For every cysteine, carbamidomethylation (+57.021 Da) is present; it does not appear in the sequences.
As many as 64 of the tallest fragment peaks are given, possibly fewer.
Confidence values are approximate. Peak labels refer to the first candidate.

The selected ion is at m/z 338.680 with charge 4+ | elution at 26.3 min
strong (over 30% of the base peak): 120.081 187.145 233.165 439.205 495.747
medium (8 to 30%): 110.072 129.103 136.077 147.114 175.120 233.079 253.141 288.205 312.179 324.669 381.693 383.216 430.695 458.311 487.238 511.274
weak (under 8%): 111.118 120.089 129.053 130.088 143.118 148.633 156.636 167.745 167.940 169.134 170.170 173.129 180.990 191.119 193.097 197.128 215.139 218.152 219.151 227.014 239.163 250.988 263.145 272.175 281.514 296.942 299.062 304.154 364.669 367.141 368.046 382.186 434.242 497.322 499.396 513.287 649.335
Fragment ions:
* 175.120 = y1 +R
* 312.179 = y2 +H
* 383.216 = y3 +A
* 511.274 = y4 +Q
* 324.669 = y5^2 +H
* 381.693 = y6^2 +N
* 439.205 = y7^2 +D
* 495.747 = y8^2 +L
* 215.139 = b2 +TL
* 430.695 = y7-17^2
* 487.238 = y8-17^2
* 197.128 = b2-18
* 187.145 = a2
* 110.072 = H immonium
* 120.081 = F immonium
Assignment: TLFLDNHQAHR (very high, 99%)
PTMs: none
Theoretical neutral mass: 1350.6793 Da
Intensity explained: 57%
Bond coverage: 9 of 10
Species: Homo sapiens
Neutral mass: 1350.691 Da
Order not fixed by the main ion series: T1-L2

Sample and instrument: Species of origin: Homo sapiens. Protease for the digest: trypsin. Fragmented using HCD.